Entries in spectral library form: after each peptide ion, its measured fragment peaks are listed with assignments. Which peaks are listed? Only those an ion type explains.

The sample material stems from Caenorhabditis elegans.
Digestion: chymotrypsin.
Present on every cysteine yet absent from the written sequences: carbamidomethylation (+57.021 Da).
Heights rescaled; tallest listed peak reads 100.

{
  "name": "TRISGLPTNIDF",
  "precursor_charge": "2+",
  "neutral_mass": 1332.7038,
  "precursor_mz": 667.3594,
  "peakList": [
  {"Mz": 120.081, "abundance": 15, "ion": "Imm-F"},
  {"Mz": 166.086, "abundance": 17, "ion": "y1"},
  {"Mz": 171.113, "abundance": 9, "ion": "int GL"},
  {"Mz": 181.097, "abundance": 9, "ion": "int PT-H2O"},
  {"Mz": 199.108, "abundance": 10, "ion": "int PT"},
  {"Mz": 200.139, "abundance": 14, "ion": "int NI-CO"},
  {"Mz": 228.135, "abundance": 7, "ion": "int NI"},
  {"Mz": 241.129, "abundance": 7, "ion": "b2-NH3"},
  {"Mz": 258.156, "abundance": 7, "ion": "b2"},
  {"Mz": 263.103, "abundance": 5, "ion": "y2-H2O"},
  {"Mz": 281.113, "abundance": 12, "ion": "y2"},
  {"Mz": 295.140, "abundance": 11, "ion": "int PTN-H2O"},
  {"Mz": 313.151, "abundance": 15, "ion": "int PTN"},
  {"Mz": 343.162, "abundance": 5, "ion": "int NID"},
  {"Mz": 363.222, "abundance": 4, "ion": "b7^2"},
  {"Mz": 404.737, "abundance": 5, "ion": "b8-H2O^2"},
  {"Mz": 426.236, "abundance": 6, "ion": "int LPTN"},
  {"Mz": 458.271, "abundance": 5, "ion": "b4"},
  {"Mz": 515.294, "abundance": 18, "ion": "b5"},
  {"Mz": 541.262, "abundance": 11, "ion": "int PTNID"},
  {"Mz": 600.383, "abundance": 63, "ion": "a6"},
  {"Mz": 628.378, "abundance": 100, "ion": "b6"},
  {"Mz": 798.479, "abundance": 7, "ion": "a8"},
  {"Mz": 808.469, "abundance": 13, "ion": "b8-H2O"},
  {"Mz": 826.479, "abundance": 13, "ion": "b8"},
  {"Mz": 912.527, "abundance": 16, "ion": "a9"},
  {"Mz": 940.522, "abundance": 64, "ion": "b9"},
  {"Mz": 1168.631, "abundance": 10, "ion": "b11"}
]
}
Confidence: high

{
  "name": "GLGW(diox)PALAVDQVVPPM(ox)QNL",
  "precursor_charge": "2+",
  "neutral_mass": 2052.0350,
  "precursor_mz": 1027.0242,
  "peakList": [
  {"Mz": 171.113, "abundance": 3, "ion": "b2"},
  {"Mz": 228.135, "abundance": 3, "ion": "b3"},
  {"Mz": 282.181, "abundance": 5, "ion": "int PAL"},
  {"Mz": 342.148, "abundance": 5, "ion": "int PPM(ox)"},
  {"Mz": 353.218, "abundance": 11, "ion": "int PALA"},
  {"Mz": 357.176, "abundance": 4, "ion": "y3-NH3"},
  {"Mz": 373.153, "abundance": 3, "ion": "int GW(diox)P"},
  {"Mz": 374.202, "abundance": 3, "ion": "y3"},
  {"Mz": 399.225, "abundance": 2, "ion": "int LAVD"},
  {"Mz": 446.205, "abundance": 7, "ion": "b4"},
  {"Mz": 452.288, "abundance": 6, "ion": "int PALAV"},
  {"Mz": 470.205, "abundance": 4, "ion": "int PPM(ox)Q"},
  {"Mz": 554.294, "abundance": 7, "ion": "y5-CH4SO"},
  {"Mz": 567.314, "abundance": 3, "ion": "int PALAVD"},
  {"Mz": 584.252, "abundance": 3, "ion": "int PPM(ox)QN"},
  {"Mz": 614.294, "abundance": 4, "ion": "b6"},
  {"Mz": 618.291, "abundance": 6, "ion": "y5"},
  {"Mz": 651.346, "abundance": 100, "ion": "y6-CH4SO"},
  {"Mz": 698.323, "abundance": 4, "ion": "y6-NH3"},
  {"Mz": 715.345, "abundance": 59, "ion": "y6"},
  {"Mz": 727.378, "abundance": 8, "ion": "b7"},
  {"Mz": 798.412, "abundance": 4, "ion": "b8"}
]
}
Confidence: fairly high

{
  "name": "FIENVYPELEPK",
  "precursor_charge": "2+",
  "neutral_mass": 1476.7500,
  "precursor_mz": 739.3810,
  "peakList": [
  {"Mz": 129.102, "abundance": 26, "ion": "y1-H2O"},
  {"Mz": 136.076, "abundance": 13, "ion": "Imm-Y"},
  {"Mz": 226.155, "abundance": 13, "ion": "y2-H2O"},
  {"Mz": 233.165, "abundance": 100, "ion": "a2"},
  {"Mz": 244.166, "abundance": 53, "ion": "y2"},
  {"Mz": 261.160, "abundance": 31, "ion": "b2"},
  {"Mz": 325.151, "abundance": 12, "ion": "int ENV-H2O"},
  {"Mz": 340.187, "abundance": 26, "ion": "int PEL"},
  {"Mz": 343.162, "abundance": 15, "ion": "int ENV"},
  {"Mz": 355.198, "abundance": 22, "ion": "y3-H2O"},
  {"Mz": 357.178, "abundance": 10, "ion": "int IEN"},
  {"Mz": 373.208, "abundance": 5, "ion": "y3"},
  {"Mz": 390.166, "abundance": 8, "ion": "int YPE"},
  {"Mz": 390.202, "abundance": 12, "ion": "b3"},
  {"Mz": 456.242, "abundance": 5, "ion": "int IENV"},
  {"Mz": 469.230, "abundance": 51, "ion": "int PELE"},
  {"Mz": 486.292, "abundance": 15, "ion": "y4"},
  {"Mz": 487.218, "abundance": 5, "ion": "b4-NH3"},
  {"Mz": 503.251, "abundance": 6, "ion": "int YPEL"},
  {"Mz": 603.317, "abundance": 9, "ion": "b5"},
  {"Mz": 694.380, "abundance": 5, "ion": "y6-H2O"},
  {"Mz": 712.388, "abundance": 91, "ion": "y6"},
  {"Mz": 857.444, "abundance": 6, "ion": "y7-H2O"},
  {"Mz": 875.451, "abundance": 53, "ion": "y7"},
  {"Mz": 974.518, "abundance": 9, "ion": "y8"},
  {"Mz": 1088.567, "abundance": 18, "ion": "y9"},
  {"Mz": 1199.597, "abundance": 5, "ion": "y10-H2O"},
  {"Mz": 1216.598, "abundance": 5, "ion": "b10-H2O"},
  {"Mz": 1217.604, "abundance": 25, "ion": "y10"}
]
}
Confidence: high

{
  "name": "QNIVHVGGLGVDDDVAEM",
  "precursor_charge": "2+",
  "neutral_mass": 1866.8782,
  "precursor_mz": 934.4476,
  "peakList": [
  {"Mz": 150.058, "abundance": 39, "ion": "y1"},
  {"Mz": 157.097, "abundance": 10, "ion": "int VG"},
  {"Mz": 171.113, "abundance": 16, "ion": "int GL"},
  {"Mz": 173.092, "abundance": 49, "ion": "int AE-CO"},
  {"Mz": 187.108, "abundance": 14, "ion": "int VD-CO"},
  {"Mz": 200.139, "abundance": 7, "ion": "int NI-CO"},
  {"Mz": 201.087, "abundance": 72, "ion": "int AE"},
  {"Mz": 203.066, "abundance": 7, "ion": "int DD-CO"},
  {"Mz": 209.140, "abundance": 16, "ion": "int VH-CO"},
  {"Mz": 215.103, "abundance": 15, "ion": "int VD"},
  {"Mz": 225.098, "abundance": 23, "ion": "b2-H2O"},
  {"Mz": 228.134, "abundance": 12, "ion": "int NI"},
  {"Mz": 231.061, "abundance": 37, "ion": "int DD"},
  {"Mz": 237.135, "abundance": 26, "ion": "int VH"},
  {"Mz": 243.109, "abundance": 41, "ion": "b2"},
  {"Mz": 261.091, "abundance": 95, "ion": "y2-H2O"},
  {"Mz": 272.124, "abundance": 15, "ion": "int GVD"},
  {"Mz": 279.102, "abundance": 11, "ion": "y2"},
  {"Mz": 327.203, "abundance": 8, "ion": "int NIV"},
  {"Mz": 330.130, "abundance": 13, "ion": "int VDD"},
  {"Mz": 336.203, "abundance": 9, "ion": "int VHV"},
  {"Mz": 338.182, "abundance": 23, "ion": "b3-H2O"},
  {"Mz": 346.089, "abundance": 76, "ion": "int DDD"},
  {"Mz": 350.140, "abundance": 9, "ion": "y3"},
  {"Mz": 356.193, "abundance": 36, "ion": "b3"},
  {"Mz": 387.151, "abundance": 9, "ion": "int GVDD"},
  {"Mz": 437.251, "abundance": 27, "ion": "b4-H2O"},
  {"Mz": 445.157, "abundance": 22, "ion": "int VDDD"},
  {"Mz": 455.261, "abundance": 15, "ion": "b4"},
  {"Mz": 464.262, "abundance": 18, "ion": "int NIVH"},
  {"Mz": 574.311, "abundance": 35, "ion": "b5-H2O"},
  {"Mz": 575.296, "abundance": 78, "ion": "b5-NH3"},
  {"Mz": 592.321, "abundance": 47, "ion": "b5"},
  {"Mz": 663.395, "abundance": 13, "ion": "a6"},
  {"Mz": 673.380, "abundance": 23, "ion": "b6-H2O"},
  {"Mz": 674.364, "abundance": 55, "ion": "b6-NH3"},
  {"Mz": 691.390, "abundance": 44, "ion": "b6"},
  {"Mz": 730.401, "abundance": 9, "ion": "b7-H2O"},
  {"Mz": 731.387, "abundance": 25, "ion": "b7-NH3"},
  {"Mz": 748.411, "abundance": 12, "ion": "b7"},
  {"Mz": 788.407, "abundance": 45, "ion": "b8-NH3"},
  {"Mz": 805.433, "abundance": 15, "ion": "b8"},
  {"Mz": 900.503, "abundance": 10, "ion": "b9-H2O"},
  {"Mz": 901.492, "abundance": 57, "ion": "b9-NH3"},
  {"Mz": 918.518, "abundance": 27, "ion": "b9"},
  {"Mz": 957.527, "abundance": 38, "ion": "b10-H2O"},
  {"Mz": 958.513, "abundance": 97, "ion": "b10-NH3"},
  {"Mz": 975.538, "abundance": 39, "ion": "b10"},
  {"Mz": 1056.592, "abundance": 9, "ion": "b11-H2O"},
  {"Mz": 1057.581, "abundance": 46, "ion": "b11-NH3"},
  {"Mz": 1074.607, "abundance": 20, "ion": "b11"},
  {"Mz": 1171.625, "abundance": 13, "ion": "b12-H2O"},
  {"Mz": 1172.611, "abundance": 14, "ion": "b12-NH3"},
  {"Mz": 1286.653, "abundance": 15, "ion": "b13-H2O"},
  {"Mz": 1287.637, "abundance": 10, "ion": "b13-NH3"},
  {"Mz": 1304.665, "abundance": 8, "ion": "b13"},
  {"Mz": 1401.678, "abundance": 89, "ion": "b14-H2O"},
  {"Mz": 1402.665, "abundance": 100, "ion": "b14-NH3"},
  {"Mz": 1419.689, "abundance": 53, "ion": "b14"},
  {"Mz": 1501.731, "abundance": 13, "ion": "b15-NH3"},
  {"Mz": 1572.767, "abundance": 8, "ion": "b16-NH3"}
]
}
Confidence: high